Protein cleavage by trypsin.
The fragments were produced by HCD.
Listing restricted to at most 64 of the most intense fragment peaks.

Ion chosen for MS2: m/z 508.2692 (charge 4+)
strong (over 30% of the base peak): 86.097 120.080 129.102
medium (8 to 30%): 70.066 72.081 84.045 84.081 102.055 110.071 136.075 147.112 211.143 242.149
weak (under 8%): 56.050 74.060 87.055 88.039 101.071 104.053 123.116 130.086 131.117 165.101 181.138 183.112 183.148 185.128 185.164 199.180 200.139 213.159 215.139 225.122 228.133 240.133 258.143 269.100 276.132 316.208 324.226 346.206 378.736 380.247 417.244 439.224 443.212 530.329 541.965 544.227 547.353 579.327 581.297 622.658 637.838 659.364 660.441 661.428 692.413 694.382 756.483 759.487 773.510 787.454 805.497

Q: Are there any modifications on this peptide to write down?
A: Modifications to report: none.

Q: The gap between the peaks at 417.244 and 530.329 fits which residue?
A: They sit 113.085 apart, and that matches leucine or isoleucine (L/I) (residue mass 113.084).

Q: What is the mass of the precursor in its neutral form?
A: The m/z less the proton mass (1.00728), all multiplied by 4, is 2029.048 Da.

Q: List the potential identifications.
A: FQMHVLLNEMKELAAQK - confident, 99%

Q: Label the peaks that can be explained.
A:
72.081 immonium V
74.060 y1++
84.045 immonium E-H2O
84.081 immonium K-NH3
86.097 immonium L/I
87.055 immonium N
101.071 immonium Q
102.055 immonium E
104.053 immonium M
110.071 immonium H
120.080 immonium F
129.102 y1-H2O
130.086 y1-NH3
147.112 y1
185.128 int(LA)
185.164 int(VL-CO)
200.139 int(LN-CO)
213.159 int(VL)
228.133 int(LN)
258.143 y2-NH3
276.132 b2
346.206 y3
417.244 y4
530.329 y5
541.965 y14+++
544.227 b4
581.297 y10++
637.838 y11++
659.364 y6
694.382 y12++
787.454 y7

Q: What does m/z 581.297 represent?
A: The annotation at m/z 581.297 is y10++, which stands for the last 10 residues (NEMKELAAQK), charge 2+.

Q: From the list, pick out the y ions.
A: y1, y3, y4, y5, y6, y7, y10, y11, y12 and y14.

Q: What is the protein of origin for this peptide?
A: AMP deaminase 2 (AMPD2, Q01433), residues 332 to 348.